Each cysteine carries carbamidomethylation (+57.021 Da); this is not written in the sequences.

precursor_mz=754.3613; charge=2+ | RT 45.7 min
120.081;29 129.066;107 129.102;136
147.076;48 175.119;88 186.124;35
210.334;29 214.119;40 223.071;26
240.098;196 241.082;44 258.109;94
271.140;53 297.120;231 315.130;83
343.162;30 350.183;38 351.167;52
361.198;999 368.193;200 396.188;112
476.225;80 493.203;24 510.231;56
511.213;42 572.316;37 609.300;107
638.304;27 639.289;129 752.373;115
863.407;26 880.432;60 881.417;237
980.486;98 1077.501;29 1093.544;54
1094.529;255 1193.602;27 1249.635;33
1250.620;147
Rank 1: EQGVNVEIYN[+0.9840]WR
Conf.: 99%
Modifications: deamidation on N10 | Molecular formula: C67H98N18O22 | Theoretical neutral mass: 1506.7103 Da | Precursor error: -1.5 ppm | Protein: Probable extra-cytoplasmic solute receptor,putative component of transport system, tripartite tricarboxylate transport (TTT) family (H16_A3718, Q0K5E7)
What each peak is: 175.119 [y1] | 186.124 [internal VN-CO] | 214.119 [internal VN] | 240.098 [b2-H2O] | 241.082 [b2-NH3] | 258.109 [b2] | 271.140 [internal GVN] | 297.120 [b3-H2O] | 315.130 [b3] | 343.162 [internal NVE] | 361.198 [y2] | 396.188 [b4-H2O] | 476.225 [y3] | 510.231 [b5-H2O] | 511.213 [b5-NH3] | 609.300 [b6-H2O] | 639.289 [y4] | 752.373 [y5] | 863.407 [y6-H2O] | 881.417 [y6] | 980.486 [y7] | 1077.501 [y8-NH3] | 1094.529 [y8] | 1193.602 [y9] | 1250.620 [y10]

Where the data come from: The origin of the sample is Cupriavidus necator H16. Recorded for this sample: strain: H16 (DSM 428); genome: GCA_000009285.2; material: whole cells; setting: chemostat steady state; medium: minimal medium, ammonium limitation (fructose carbon source); dilution rate: 0.25 per hour. The proteins were cleaved with trypsin. Measured on Q Exactive HF (HCD).